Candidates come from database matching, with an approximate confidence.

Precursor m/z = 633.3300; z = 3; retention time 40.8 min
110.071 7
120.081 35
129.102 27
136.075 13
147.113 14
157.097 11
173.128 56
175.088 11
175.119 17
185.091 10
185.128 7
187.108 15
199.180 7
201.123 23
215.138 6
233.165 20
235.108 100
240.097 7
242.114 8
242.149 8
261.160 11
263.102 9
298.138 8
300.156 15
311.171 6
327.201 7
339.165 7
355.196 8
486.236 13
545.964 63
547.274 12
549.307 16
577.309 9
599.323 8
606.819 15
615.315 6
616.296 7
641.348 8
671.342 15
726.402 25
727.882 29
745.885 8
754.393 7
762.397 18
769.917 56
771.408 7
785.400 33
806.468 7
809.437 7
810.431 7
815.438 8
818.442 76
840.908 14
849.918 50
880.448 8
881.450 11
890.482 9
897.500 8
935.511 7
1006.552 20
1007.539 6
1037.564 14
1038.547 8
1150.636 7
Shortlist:
1. DFPSGLMIFKKSPSSEK (confidence 99%)
Formula: C86H136N20O26S | Theoretical neutral mass: 1896.9655 Da | Precursor mass error: +1.4 ppm | Backbone bonds with an ion: 10 of 16 | Observed mass: 1896.968 Da
Ions assigned:
imm. F	120.081
y1-H2O	129.102
y1	147.113
a2	235.108
PSG internal	242.114
b2	263.102
PSGL internal	355.196
PSGLM internal	486.236
y15³⁺	545.964
y5	547.274
PSGLMI internal	599.323
y6-H2O	616.296
y11²⁺	641.348
y13²⁺	726.402
y7	762.397
y14²⁺	769.917
y15-H2O²⁺	809.437
y15²⁺	818.442
y8	890.482
y9	1037.564
y10	1150.636

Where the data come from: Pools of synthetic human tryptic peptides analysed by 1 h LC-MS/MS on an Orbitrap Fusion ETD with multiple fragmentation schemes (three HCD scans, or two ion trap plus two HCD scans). Sample details: run type: standard. Fragmentation method: HCD. The peptides are synthetic standards.